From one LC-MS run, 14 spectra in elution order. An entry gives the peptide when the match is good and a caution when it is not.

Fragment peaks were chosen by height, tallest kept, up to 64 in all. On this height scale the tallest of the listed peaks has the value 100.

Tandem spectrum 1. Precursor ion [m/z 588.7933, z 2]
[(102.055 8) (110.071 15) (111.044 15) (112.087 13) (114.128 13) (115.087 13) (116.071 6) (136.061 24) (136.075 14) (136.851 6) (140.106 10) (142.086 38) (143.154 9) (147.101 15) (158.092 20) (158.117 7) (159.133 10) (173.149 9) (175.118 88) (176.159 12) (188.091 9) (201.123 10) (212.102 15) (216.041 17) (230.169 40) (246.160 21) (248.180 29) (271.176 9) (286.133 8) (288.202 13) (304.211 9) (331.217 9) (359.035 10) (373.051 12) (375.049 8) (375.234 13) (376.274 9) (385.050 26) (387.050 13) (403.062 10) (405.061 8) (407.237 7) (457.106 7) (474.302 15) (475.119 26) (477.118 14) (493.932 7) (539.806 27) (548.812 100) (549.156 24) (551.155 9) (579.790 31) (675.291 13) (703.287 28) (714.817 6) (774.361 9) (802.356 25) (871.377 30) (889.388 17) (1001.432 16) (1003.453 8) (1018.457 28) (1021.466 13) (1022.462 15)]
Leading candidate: (tmt)-TY(ph)EVSLR (confidence 99%)
What each peak is: 102.06 [imm(E)], 112.09 [imm(R-NH3)], 136.08 [imm(Y)], 158.09 [y1-NH3], 175.12 [y1], 216.04 [imm(Y(ph))], 230.17 [cleaved tag], 271.18 [y2-NH3], 288.20 [y2], 331.22 [b1], 375.23 [y3], 474.30 [y4], 539.81 [prec-H3PO4++], 579.79 [prec-H2O++], 675.29 [a3], 703.29 [b3], 774.36 [a4], 802.36 [b4], 871.38 [b5-H2O], 889.39 [b5]

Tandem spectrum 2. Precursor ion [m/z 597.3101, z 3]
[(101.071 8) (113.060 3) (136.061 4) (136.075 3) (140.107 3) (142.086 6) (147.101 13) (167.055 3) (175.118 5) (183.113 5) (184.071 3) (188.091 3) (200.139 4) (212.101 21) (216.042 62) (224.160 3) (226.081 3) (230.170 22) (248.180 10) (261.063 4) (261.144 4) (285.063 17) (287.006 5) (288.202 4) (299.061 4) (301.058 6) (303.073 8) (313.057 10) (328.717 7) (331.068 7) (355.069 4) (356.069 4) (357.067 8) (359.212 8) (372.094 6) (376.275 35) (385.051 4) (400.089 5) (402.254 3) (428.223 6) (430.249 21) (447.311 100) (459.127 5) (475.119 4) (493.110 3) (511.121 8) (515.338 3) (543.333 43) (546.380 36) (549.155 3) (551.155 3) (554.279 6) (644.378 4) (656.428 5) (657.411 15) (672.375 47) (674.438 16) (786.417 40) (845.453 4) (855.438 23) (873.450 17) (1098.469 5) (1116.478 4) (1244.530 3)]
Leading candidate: (tmt)-ENSVDVY(ph)QVAK(tmt) (confidence 95%)
What each peak is: 101.07 [imm(Q)], 136.08 [imm(Y)], 216.04 [imm(Y(ph))], 224.16 [y2++], 230.17 [cleaved tag], 359.21 [b1], 376.28 [y1], 447.31 [y2], 546.38 [y3], 656.43 [y4-H2O], 657.41 [y4-NH3], 674.44 [y4], 845.45 [a6], 855.44 [b6-H2O], 873.45 [b6], 1098.47 [b7-H2O], 1116.48 [b7], 1244.53 [b8]

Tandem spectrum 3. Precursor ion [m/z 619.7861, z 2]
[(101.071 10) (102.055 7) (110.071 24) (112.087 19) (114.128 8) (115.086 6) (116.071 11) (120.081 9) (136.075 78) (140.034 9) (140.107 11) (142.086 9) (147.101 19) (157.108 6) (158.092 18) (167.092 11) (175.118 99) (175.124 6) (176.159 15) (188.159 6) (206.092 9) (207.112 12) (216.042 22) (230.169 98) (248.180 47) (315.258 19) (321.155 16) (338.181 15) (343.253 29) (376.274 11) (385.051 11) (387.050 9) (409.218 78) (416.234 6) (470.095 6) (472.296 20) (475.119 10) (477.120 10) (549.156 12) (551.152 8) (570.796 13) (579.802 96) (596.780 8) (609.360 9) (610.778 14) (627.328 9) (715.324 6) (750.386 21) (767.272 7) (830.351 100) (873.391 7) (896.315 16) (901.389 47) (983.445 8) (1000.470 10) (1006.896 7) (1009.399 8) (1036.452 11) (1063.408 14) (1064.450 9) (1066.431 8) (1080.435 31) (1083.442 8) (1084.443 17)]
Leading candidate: (tmt)-IEY(ph)DAYR (confidence 50%); else (tmt)-LEY(ph)DAYR (confidence 50%)
What each peak is, taking the likeliest candidate: 102.06 [imm(E)], 112.09 [imm(R-NH3)], 136.08 [imm(Y)], 157.11 [y1-H2O], 158.09 [y1-NH3], 175.12 [y1], 216.04 [imm(Y(ph))], 230.17 [cleaved tag], 315.26 [a1], 321.16 [y2-NH3], 338.18 [y2], 343.25 [b1], 409.22 [y3], 472.30 [b2], 570.80 [prec-H3PO4++], 610.78 [prec-H2O++], 715.32 [b3], 767.27 [y5], 830.35 [b4], 873.39 [a5], 896.32 [y6], 901.39 [b5], 1036.45 [a6], 1064.45 [b6]

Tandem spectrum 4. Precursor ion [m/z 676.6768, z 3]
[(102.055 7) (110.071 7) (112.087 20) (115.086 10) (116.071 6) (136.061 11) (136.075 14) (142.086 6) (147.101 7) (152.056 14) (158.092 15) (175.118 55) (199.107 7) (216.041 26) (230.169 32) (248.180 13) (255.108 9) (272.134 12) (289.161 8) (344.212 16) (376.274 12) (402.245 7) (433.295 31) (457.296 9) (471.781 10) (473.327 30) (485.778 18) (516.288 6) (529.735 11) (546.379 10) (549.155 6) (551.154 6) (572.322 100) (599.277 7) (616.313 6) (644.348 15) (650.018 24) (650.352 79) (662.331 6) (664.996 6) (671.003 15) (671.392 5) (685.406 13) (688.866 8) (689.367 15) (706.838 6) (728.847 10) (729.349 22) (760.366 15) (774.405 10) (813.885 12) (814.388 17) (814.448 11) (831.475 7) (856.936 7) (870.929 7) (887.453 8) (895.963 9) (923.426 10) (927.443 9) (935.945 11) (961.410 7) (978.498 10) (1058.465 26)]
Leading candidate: (tmt)-NLDIERPTY(ph)TNLNR (confidence 98%)
What each peak is: 102.06 [imm(E)], 112.09 [imm(R-NH3)], 136.08 [imm(Y)], 158.09 [y1-NH3], 175.12 [y1], 216.04 [imm(Y(ph))], 230.17 [cleaved tag], 272.13 [y2-NH3], 289.16 [y2], 344.21 [b1], 402.25 [y3], 457.30 [b2], 485.78 [b6++], 516.29 [y4], 529.74 [y8++], 572.32 [b3], 599.28 [y9-NH3++], 671.00 [prec-NH3+++], 685.41 [b4], 728.85 [y11++], 813.89 [b11++], 814.39 [b11++ isotope], 814.45 [b5], 927.44 [b13++], 961.41 [y7], 1058.47 [y8]

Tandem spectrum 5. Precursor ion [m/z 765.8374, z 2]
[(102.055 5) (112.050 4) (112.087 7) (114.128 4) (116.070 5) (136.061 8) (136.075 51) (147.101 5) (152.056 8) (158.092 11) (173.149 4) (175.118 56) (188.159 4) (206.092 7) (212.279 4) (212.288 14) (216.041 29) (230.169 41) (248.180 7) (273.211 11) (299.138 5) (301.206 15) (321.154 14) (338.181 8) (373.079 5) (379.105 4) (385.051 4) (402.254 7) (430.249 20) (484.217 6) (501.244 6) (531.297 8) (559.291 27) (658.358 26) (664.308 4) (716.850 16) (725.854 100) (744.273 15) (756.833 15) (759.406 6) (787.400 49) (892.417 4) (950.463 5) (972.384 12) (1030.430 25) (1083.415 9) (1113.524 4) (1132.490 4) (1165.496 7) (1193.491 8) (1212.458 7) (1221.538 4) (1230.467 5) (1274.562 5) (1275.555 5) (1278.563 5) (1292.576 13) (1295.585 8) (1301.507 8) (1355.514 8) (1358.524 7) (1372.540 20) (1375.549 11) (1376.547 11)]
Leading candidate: (tmt)-AEEVEY(ph)YYR (confidence 99%)
What each peak is: 102.06 [imm(E)], 112.09 [imm(R-NH3)], 136.08 [imm(Y)], 158.09 [y1-NH3], 175.12 [y1], 216.04 [imm(Y(ph))], 230.17 [cleaved tag], 273.21 [a1], 301.21 [b1], 321.15 [y2-NH3], 338.18 [y2], 373.08 [int EY(ph)], 402.25 [a2], 430.25 [b2], 484.22 [y3-NH3], 501.24 [y3], 531.30 [a3], 559.29 [b3], 658.36 [b4], 716.85 [prec-H3PO4++], 744.27 [y4], 756.83 [prec-H2O++], 759.41 [a5], 787.40 [b5], 972.38 [y6], 1030.43 [b6], 1083.42 [y7-H2O], 1165.50 [a7], 1193.49 [b7], 1212.46 [y8-H2O], 1230.47 [y8]

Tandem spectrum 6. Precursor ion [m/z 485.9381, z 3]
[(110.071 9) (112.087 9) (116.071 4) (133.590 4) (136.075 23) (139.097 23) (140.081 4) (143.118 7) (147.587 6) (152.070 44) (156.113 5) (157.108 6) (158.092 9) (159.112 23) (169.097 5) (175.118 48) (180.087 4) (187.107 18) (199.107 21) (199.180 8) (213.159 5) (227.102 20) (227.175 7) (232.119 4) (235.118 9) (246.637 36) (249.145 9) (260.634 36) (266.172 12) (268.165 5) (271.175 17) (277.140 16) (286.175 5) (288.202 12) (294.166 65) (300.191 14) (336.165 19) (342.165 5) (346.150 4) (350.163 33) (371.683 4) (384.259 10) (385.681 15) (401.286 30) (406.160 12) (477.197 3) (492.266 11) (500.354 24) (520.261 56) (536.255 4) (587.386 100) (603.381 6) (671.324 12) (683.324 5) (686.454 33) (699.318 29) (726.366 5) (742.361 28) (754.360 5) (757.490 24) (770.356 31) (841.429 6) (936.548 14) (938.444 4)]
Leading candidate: (tmt)-DK(tmt)AVES(ph)LR (confidence 90%)
What each peak is: 112.09 [imm(R-NH3)], 158.09 [y1-NH3], 175.12 [y1], 271.18 [y2-NH3], 288.20 [y2], 342.17 [y5++], 683.32 [y5], 754.36 [y6]

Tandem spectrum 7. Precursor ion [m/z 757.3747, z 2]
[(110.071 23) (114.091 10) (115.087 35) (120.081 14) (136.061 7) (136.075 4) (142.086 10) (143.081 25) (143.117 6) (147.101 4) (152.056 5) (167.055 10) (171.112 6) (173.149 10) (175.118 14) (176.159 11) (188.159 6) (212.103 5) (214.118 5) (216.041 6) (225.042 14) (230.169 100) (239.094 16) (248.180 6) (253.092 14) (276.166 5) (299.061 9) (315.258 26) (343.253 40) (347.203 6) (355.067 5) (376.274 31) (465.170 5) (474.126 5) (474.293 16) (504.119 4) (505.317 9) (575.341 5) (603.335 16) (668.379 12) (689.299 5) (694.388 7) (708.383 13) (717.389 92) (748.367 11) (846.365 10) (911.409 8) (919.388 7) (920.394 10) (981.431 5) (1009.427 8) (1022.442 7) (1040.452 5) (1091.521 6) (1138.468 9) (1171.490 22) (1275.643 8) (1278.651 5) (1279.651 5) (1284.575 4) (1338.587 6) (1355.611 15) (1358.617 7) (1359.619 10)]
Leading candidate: (tmt)-IMEY(ph)YEK(tmt) (confidence 99%)
What each peak is: 136.08 [imm(Y)], 216.04 [imm(Y(ph))], 230.17 [cleaved tag], 315.26 [a1], 343.25 [b1], 376.27 [y1], 474.29 [b2], 504.12 [int MEY(ph)], 505.32 [y2], 575.34 [a3], 603.34 [b3], 668.38 [y3], 708.38 [prec-H3PO4++], 748.37 [prec-H2O++], 846.37 [b4], 911.41 [y4], 981.43 [a5], 1009.43 [b5], 1022.44 [y5-H2O], 1040.45 [y5], 1138.47 [b6], 1171.49 [y6]

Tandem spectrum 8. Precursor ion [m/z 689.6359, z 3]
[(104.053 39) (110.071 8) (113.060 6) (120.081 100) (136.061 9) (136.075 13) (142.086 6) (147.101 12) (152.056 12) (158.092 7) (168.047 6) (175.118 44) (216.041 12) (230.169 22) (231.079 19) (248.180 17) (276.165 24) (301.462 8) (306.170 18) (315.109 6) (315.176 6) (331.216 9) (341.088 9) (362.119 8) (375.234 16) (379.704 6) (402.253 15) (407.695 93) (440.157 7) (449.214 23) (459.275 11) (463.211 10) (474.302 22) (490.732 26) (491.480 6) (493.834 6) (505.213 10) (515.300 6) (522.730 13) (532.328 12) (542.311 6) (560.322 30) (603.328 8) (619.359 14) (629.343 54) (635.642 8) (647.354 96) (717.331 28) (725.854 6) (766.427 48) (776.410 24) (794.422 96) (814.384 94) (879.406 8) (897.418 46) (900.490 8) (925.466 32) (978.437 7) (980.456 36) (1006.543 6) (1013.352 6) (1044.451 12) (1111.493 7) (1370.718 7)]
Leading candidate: (tmt)-TAGTSFMM(ox)T(ph)PY(ph)VVTR (confidence 99%)
What each peak is: 104.05 [imm(M)], 120.08 [imm(F)], 136.08 [imm(Y)], 158.09 [y1-NH3], 175.12 [y1], 216.04 [imm(Y(ph))], 230.17 [cleaved tag], 276.17 [y2], 331.22 [b1], 341.09 [int PY(ph)], 375.23 [y3], 402.25 [b2], 407.70 [y6++], 440.16 [int PY(ph)V], 449.21 [y7-H3PO4++], 459.28 [b3], 474.30 [y4], 522.73 [y8-H3PO4++], 532.33 [a4], 542.31 [b4-H2O], 560.32 [b4], 619.36 [a5], 629.34 [b5-H2O], 647.35 [b5], 717.33 [y5], 766.43 [a6], 776.41 [b6-H2O], 794.42 [b6], 814.38 [y6], 897.42 [y7-H3PO4], 925.47 [b7], 1044.45 [y8-H3PO4]

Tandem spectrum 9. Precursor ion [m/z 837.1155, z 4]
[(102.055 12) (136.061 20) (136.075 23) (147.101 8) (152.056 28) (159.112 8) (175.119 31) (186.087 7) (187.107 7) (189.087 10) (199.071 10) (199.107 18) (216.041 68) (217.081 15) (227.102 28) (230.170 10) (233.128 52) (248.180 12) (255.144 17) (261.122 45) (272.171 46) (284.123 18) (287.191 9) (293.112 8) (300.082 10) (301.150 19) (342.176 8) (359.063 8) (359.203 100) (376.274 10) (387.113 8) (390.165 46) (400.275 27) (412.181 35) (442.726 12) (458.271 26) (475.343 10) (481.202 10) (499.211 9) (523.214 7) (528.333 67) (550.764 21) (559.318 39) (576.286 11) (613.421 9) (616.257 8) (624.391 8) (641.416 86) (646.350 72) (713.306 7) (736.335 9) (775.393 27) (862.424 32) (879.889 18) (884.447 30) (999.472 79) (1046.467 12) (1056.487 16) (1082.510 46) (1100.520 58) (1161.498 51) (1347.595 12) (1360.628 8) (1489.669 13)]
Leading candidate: (tmt)-GIQLY(ph)DTPYEPEGQSVDS(ph)DSESTVSPR (confidence 98%)
What each peak is: 102.06 [imm(E)], 136.08 [imm(Y)], 159.11 [int SV-CO], 175.12 [y1], 186.09 [int GQ], 187.11 [int SV], 189.09 [int ST], 199.07 [int DT-H2O], 199.11 [int TP], 216.04 [imm(Y(ph))], 217.08 [int DT], 227.10 [int EP], 230.17 [cleaved tag], 233.13 [int PY-CO], 255.14 [y2-NH3], 261.12 [int PY], 272.17 [y2], 284.12 [int PEG], 287.19 [b1], 293.11 [int YE], 342.18 [y3-NH3], 359.06 [int Y(ph)D], 359.20 [y3], 390.17 [int PYE], 400.28 [b2], 412.18 [int PEGQ], 458.27 [y4], 499.21 [int PEGQS], 528.33 [b3], 559.32 [y5], 613.42 [a4], 616.26 [int PYEPE], 624.39 [b4-NH3], 641.42 [b4], 646.35 [y6], 775.39 [y7], 862.42 [y8], 879.89 [y17-H3PO4++], 884.45 [b5], 999.47 [b6], 1046.47 [y10-H3PO4], 1082.51 [b7-H2O], 1100.52 [b7], 1161.50 [y11-H3PO4], 1347.60 [y13-H3PO4], 1360.63 [b9], 1489.67 [b10]

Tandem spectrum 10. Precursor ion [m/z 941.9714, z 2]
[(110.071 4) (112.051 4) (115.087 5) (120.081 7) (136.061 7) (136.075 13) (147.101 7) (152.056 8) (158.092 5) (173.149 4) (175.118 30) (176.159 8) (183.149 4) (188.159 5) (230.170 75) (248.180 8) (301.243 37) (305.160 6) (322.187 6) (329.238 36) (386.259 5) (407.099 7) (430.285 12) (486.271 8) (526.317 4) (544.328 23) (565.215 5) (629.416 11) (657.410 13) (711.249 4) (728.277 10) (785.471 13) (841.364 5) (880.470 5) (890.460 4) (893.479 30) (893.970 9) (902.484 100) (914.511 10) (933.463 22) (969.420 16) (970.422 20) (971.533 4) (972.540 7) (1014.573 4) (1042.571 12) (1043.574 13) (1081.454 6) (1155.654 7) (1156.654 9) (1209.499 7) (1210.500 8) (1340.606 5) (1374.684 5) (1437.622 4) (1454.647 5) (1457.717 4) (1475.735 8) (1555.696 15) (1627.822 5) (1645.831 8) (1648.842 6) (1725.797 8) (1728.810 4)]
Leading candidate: (tmt)-VTNLQEGAIYY(ph)FR (confidence 95%)
What each peak is: 120.08 [imm(F)], 136.08 [imm(Y)], 158.09 [y1-NH3], 175.12 [y1], 230.17 [cleaved tag], 301.24 [a1], 305.16 [y2-NH3], 322.19 [y2], 329.24 [b1], 407.10 [int YY(ph)], 430.29 [b2], 526.32 [b3-H2O], 544.33 [b3], 565.22 [y3], 629.42 [a4], 657.41 [b4], 711.25 [y4-NH3], 728.28 [y4], 785.47 [b5], 841.36 [y5], 914.51 [b6], 969.42 [y7], 971.53 [b7], 1014.57 [a8], 1042.57 [b8], 1043.57 [b8 isotope], 1155.65 [b9], 1156.65 [b9 isotope], 1209.50 [y9-NH3], 1210.50 [y9-NH3 isotope]

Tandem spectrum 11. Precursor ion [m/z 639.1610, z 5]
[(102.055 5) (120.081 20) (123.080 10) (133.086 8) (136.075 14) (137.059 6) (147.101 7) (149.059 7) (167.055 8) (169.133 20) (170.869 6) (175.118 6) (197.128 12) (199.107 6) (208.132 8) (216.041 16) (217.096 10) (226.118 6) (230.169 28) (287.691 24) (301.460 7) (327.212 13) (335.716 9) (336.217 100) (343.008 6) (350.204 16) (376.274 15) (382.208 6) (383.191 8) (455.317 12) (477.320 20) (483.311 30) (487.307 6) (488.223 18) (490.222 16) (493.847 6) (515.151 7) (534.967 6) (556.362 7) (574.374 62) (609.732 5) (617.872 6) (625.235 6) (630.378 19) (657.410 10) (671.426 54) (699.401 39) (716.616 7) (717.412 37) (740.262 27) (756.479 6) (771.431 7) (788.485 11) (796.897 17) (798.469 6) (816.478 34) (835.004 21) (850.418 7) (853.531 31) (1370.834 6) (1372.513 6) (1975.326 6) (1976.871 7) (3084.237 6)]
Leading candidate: (tmt)-GPVFSVPVGEIK(tmt)PQGVY(ph)DIPPTK(tmt) (confidence 90%)
What each peak is: 102.06 [imm(E)], 120.08 [imm(F)], 136.08 [imm(Y)], 169.13 [int PV-CO], 197.13 [int PV], 199.11 [int PT], 216.04 [imm(Y(ph))], 226.12 [int PQ], 230.17 [cleaved tag], 287.69 [y3++], 327.21 [y4-H2O++], 336.22 [y4++], 376.27 [y1], 382.21 [int PQGV], 383.19 [int PVGE], 455.32 [a3], 477.32 [y2], 483.31 [b3], 515.15 [int GVY(ph)D], 556.36 [y3-H2O], 574.37 [y3], 625.24 [int PQGVY(ph)], 630.38 [b4], 657.41 [int GEIK(tmt)], 671.43 [y4], 699.40 [b5-H2O], 717.41 [b5], 740.26 [int PQGVY(ph)D], 788.49 [a6], 798.47 [b6-H2O], 816.48 [b6], 835.00 [b12++], 853.53 [int PVGEIK(tmt)]

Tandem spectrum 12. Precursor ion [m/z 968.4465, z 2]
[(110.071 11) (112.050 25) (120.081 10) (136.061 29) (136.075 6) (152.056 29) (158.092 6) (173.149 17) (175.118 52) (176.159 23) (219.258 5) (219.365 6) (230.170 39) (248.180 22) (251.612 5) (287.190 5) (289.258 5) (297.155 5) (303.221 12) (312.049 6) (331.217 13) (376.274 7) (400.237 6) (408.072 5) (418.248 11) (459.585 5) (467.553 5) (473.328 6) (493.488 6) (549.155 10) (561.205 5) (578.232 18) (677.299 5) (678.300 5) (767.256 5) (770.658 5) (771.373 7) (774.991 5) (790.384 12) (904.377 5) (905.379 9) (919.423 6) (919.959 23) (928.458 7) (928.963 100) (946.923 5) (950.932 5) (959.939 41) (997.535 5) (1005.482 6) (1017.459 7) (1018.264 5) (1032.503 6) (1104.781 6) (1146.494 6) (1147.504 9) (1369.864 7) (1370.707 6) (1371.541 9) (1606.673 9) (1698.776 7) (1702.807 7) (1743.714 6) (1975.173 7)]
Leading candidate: (tmt)-TSY(ph)GWIEIVGC(cam)ADR (confidence 99%)
What each peak is: 136.08 [imm(Y)], 158.09 [y1-NH3], 175.12 [y1], 230.17 [cleaved tag], 303.22 [a1], 331.22 [b1], 400.24 [b2-H2O], 418.25 [b2], 561.21 [y5-NH3], 578.23 [y5], 677.30 [y6], 790.38 [y7], 904.38 [b5], 919.42 [y8], 959.94 [prec-NH3++], 1017.46 [b6], 1032.50 [y9], 1146.49 [b7]

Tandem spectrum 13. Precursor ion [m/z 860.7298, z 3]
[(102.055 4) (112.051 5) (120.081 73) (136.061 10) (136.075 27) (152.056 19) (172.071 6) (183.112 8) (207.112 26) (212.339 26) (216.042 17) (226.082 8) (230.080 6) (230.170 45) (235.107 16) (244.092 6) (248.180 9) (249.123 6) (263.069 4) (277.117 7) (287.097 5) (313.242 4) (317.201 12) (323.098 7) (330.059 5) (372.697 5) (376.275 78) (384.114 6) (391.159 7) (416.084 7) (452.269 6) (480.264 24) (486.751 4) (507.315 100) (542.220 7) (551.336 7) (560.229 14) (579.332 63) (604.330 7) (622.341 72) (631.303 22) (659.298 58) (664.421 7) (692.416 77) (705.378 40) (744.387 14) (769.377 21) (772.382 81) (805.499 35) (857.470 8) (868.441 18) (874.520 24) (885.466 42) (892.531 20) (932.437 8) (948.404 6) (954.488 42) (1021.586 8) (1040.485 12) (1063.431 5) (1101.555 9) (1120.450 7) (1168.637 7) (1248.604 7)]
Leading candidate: (tmt)-SY(ph)VILSFENNGDYM(ox)DMK(tmt) (confidence 60%); else (tmt)-SYVILSFENNGDY(ph)M(ox)DMK(tmt) (confidence 25%); else (tmt)-SYVILS(ph)FENNGDYM(ox)DMK(tmt) (confidence 10%)
What each peak is, taking the likeliest candidate: 102.06 [imm(E)], 120.08 [imm(F)], 136.08 [imm(Y)], 172.07 [int NG], 207.11 [int SF-CO], 216.04 [imm(Y(ph))], 226.08 [int EN-H2O], 230.17 [cleaved tag], 235.11 [int SF], 244.09 [int EN], 249.12 [int FE-CO], 263.07 [int M(ox)D], 277.12 [int FE], 287.10 [int NGD], 317.20 [b1], 376.28 [y1], 391.16 [int FEN], 507.32 [y2], 542.22 [b2-H2O], 560.23 [b2], 604.33 [y3-H2O], 622.34 [y3], 631.30 [a3], 659.30 [b3], 705.38 [y4-CH4SO], 744.39 [a4], 769.38 [y4], 772.38 [b4], 857.47 [a5], 868.44 [y5-CH4SO], 885.47 [b5], 932.44 [y5], 954.49 [b6-H2O], 1040.49 [y7-CH4SO], 1101.56 [b7-H2O], 1248.60 [b8]

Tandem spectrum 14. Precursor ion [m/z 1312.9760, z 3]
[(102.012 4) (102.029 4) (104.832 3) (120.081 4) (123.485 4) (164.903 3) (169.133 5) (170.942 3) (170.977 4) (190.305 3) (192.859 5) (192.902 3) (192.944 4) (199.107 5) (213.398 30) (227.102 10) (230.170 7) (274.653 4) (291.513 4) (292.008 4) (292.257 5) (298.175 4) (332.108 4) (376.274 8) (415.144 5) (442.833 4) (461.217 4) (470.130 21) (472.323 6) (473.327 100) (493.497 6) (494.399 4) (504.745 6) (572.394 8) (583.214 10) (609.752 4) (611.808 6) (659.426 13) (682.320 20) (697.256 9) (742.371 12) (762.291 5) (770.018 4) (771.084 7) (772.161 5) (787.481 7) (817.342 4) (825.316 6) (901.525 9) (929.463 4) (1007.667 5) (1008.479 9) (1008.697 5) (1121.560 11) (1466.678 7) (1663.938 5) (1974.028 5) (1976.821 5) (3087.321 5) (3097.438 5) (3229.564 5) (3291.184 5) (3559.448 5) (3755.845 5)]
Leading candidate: (tmt)-YSSDPTGALTEDSIDDTFLPVPEY(ph)INQSVPK(tmt) (confidence 85%)
What each peak is: 120.08 [imm(F)], 199.11 [int PT], 227.10 [int PE], 230.17 [cleaved tag], 332.11 [int EDS], 376.27 [y1], 470.13 [int PEY(ph)], 473.33 [y2], 572.39 [y3], 583.21 [int PEY(ph)I], 659.43 [y4], 682.32 [b4], 697.26 [int PEY(ph)IN], 742.37 [y10++], 787.48 [y5], 825.32 [int PEY(ph)INQ], 901.53 [y6], 1008.48 [b8], 1121.56 [b9], 1466.68 [b12]

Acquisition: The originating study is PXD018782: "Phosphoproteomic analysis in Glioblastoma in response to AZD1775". The sample was obtained from Homo sapiens. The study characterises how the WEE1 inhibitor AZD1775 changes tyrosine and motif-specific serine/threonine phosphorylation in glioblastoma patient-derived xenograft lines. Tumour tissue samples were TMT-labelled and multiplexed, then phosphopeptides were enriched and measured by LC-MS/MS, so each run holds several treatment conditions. Conditions of this sample: strain: patient-derived xenograft line GBM12; material: glioblastoma xenograft tumour tissue; health: glioblastoma; method: TMT5plex labelling. Digestion: trypsin. MS2 fragmentation method: HCD.